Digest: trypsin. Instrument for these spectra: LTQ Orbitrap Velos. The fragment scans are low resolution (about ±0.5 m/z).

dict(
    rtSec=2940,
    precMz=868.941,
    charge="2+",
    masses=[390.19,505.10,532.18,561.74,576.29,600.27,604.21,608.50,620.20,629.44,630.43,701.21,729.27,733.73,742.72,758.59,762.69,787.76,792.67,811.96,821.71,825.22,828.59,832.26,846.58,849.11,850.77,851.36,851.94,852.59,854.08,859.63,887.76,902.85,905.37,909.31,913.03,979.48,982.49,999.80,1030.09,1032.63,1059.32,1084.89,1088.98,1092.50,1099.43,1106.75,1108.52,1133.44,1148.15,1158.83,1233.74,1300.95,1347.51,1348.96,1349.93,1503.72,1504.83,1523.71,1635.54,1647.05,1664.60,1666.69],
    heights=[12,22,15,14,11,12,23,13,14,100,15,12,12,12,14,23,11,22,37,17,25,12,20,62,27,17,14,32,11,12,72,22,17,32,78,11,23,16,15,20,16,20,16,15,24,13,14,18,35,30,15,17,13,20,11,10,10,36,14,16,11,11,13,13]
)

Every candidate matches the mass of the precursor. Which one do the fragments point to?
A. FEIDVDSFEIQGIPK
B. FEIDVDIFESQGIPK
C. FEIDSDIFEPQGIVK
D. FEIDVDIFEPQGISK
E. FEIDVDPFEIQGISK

Candidate D: FEIDVDIFEPQGISK. In terms of matched b and y ions, the counts are 5 for A, 11 for B, 3 for C, 13 for D and 8 for E.

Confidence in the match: 99%
Peak labels:
532.18 → y5+
629.44 → y6+
905.37 → y8+
1133.44 → y10+
1347.51 → y12+
390.19 → b3+
505.10 → b4+
604.21 → b5+
832.26 → b7+
979.48 → b8+
1108.52 → b9+
1503.72 → b13+
701.21 → b6-H2O+
576.29 → a5+
630.43 → y6+ M+1
1504.83 → b13+ M+1